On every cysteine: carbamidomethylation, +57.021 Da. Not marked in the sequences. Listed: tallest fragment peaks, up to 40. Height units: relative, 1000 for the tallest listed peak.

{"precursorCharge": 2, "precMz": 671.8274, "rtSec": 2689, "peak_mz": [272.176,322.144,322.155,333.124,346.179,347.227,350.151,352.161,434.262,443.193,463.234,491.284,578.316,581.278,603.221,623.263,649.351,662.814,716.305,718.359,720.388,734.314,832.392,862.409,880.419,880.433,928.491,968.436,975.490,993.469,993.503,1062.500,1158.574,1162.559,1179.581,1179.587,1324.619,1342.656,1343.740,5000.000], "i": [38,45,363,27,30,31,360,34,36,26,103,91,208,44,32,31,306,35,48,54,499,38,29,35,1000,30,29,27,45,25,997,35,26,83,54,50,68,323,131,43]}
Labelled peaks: 347.227 -> y3 +SIK; 434.262 -> y4 +S; 491.284 -> y5 +G; 578.316 -> y6 +S; 649.351 -> y7 +A; 720.388 -> y8 +A; 880.419 -> y9 +C; 993.503 -> y10 +L; 1179.581 -> y11 +W; 350.151 -> b2 +YW; 463.234 -> b3 +L; 623.263 -> b4 +C; 862.409 -> y9-H2O; 975.490 -> y10-H2O; 1162.559 -> y11-NH3; 322.155 -> a2; 662.814 -> precursor-H2O²⁺
Match: YWLCAASGSSIK (99%)
PTMs: only the fixed ones
Formula: C60H91N15O18S
Theoretical neutral mass: 1341.6387 Da
Mass error: +1.1 ppm
Share of listed intensity explained: 78%
Backbone bonds with an ion: 9 of 11
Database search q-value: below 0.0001
Neutral mass: 1341.640 Da
Order not fixed by the main ion series: S10-K12

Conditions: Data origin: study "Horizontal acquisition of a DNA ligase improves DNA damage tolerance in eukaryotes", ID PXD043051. The material is from Adineta vaga. Sample details: material: whole animal soluble protein extract. Proteins were proteolysed with trypsin. Data acquired on timsTOF Pro.